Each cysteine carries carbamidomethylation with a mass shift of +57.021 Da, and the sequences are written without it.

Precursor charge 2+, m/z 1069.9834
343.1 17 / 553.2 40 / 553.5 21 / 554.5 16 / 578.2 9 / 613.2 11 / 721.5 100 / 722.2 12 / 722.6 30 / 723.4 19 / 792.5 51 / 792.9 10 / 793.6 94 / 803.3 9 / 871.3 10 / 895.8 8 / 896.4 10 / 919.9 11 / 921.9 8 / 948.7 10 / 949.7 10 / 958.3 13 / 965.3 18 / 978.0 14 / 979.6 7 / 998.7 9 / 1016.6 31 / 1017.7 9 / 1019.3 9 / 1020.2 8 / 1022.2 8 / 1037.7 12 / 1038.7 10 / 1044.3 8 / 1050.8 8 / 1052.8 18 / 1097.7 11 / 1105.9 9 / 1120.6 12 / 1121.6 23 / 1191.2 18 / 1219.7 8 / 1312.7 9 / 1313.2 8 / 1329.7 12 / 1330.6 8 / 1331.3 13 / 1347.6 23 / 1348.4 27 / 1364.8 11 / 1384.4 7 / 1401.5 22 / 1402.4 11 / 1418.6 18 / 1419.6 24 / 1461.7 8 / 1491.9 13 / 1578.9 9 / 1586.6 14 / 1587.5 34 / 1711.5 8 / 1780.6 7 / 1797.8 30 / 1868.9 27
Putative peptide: SGWGDSANEDGDGVAPAPIAPR - 90%
Chemical formula: C90H135N27O34
Calculated monoisotopic mass: 2137.9665 Da
Cleavages seen: 7 of 21
Protein's organism: Prymnesium parvum
Residues the ladder does not order: S1-N8, E9-D10, G11-D12, G13-V14, P16-A17, P18-I19, A20-R22
Peaks accounted for:
721.5,y7
792.5,y8
553.2,y5
1347.6,b14 or y14-NH3
1401.5,b15-NH3
1191.2,b12
1418.6,b15
343.1,y3
1586.6,b17
1120.6,y12
1364.8,y14
1402.4,b15-NH3 M+1
948.7,y10
1019.3,b10
1461.7,y15-NH3
1020.2,b10 M+1

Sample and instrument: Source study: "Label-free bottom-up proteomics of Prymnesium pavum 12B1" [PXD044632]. Origin (species): Prymnesium parvum. Sample details: strain: 12B1; material: lyophilized cell pellet; extract: tryptic peptides (urea/SDS lysate). Cleavage enzyme: trypsin. Note that the data were acquired on Orbitrap Fusion with CID fragmentation. Fragment tolerance: 0.5 m/z.